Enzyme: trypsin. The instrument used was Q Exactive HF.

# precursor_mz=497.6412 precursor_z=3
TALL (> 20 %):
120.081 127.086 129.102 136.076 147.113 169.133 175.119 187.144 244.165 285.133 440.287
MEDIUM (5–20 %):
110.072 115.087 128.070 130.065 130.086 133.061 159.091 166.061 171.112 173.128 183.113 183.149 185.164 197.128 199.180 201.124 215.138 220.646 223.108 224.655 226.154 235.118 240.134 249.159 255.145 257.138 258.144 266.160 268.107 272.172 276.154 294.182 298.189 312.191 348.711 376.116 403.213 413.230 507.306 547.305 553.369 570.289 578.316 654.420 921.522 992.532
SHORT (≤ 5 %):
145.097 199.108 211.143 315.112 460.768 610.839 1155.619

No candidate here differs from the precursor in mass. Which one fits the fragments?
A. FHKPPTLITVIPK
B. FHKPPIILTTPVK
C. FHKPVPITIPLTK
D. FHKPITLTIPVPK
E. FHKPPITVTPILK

D, that is, FHKPITLTIPVPK. b and y ions that find a matching peak: 4 for A, 3 for B, 4 for C, 9 for D and 5 for E.

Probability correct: 99%
Peak annotations: 110.072 (immonium H); 120.081 (immonium F); 129.102 (y1-H2O); 130.086 (y1-NH3); 147.113 (y1); 220.646 (y4++); 226.154 (y2-H2O); 244.165 (y2); 257.138 (a2); 285.133 (b2); 294.182 (int PVP); 312.191 (b5++); 413.230 (b3); 440.287 (y4); 460.768 (b8-H2O++); 553.369 (y5); 654.420 (y6); 921.522 (b8-NH3)